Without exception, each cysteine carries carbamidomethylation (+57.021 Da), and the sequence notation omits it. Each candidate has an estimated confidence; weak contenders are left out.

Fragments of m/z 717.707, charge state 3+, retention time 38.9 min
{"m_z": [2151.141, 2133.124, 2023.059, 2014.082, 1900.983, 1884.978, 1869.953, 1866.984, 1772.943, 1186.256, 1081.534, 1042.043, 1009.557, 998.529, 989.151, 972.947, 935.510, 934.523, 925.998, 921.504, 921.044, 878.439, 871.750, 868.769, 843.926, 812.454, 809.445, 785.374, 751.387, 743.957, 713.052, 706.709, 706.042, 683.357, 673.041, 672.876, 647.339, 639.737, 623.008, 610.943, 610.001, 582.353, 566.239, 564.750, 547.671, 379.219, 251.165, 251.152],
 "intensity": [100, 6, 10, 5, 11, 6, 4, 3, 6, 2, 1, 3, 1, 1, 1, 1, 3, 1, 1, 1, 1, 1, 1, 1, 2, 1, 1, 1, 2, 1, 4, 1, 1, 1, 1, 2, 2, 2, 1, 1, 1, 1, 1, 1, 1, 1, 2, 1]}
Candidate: HLQDGDFVLFNRQPSLHK [0.60]
Measured neutral mass: 2150.099 Da
What each peak is: b2 (251.152), y15-NH3++ (878.439), y17-H2O++ (998.529), y15 (1772.943), y16 (1900.983), y17 (2014.082)

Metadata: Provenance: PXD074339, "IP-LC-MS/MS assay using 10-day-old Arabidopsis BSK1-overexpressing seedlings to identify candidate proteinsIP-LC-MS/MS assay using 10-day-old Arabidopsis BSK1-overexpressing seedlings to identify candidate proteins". The sample derives from Arabidopsis thaliana. Conditions of this sample: material: seedlings; time: 10 days; extract: anti-GFP immunoprecipitation. Protease: trypsin. Instrument: timsTOF Pro (fragmentation by CID).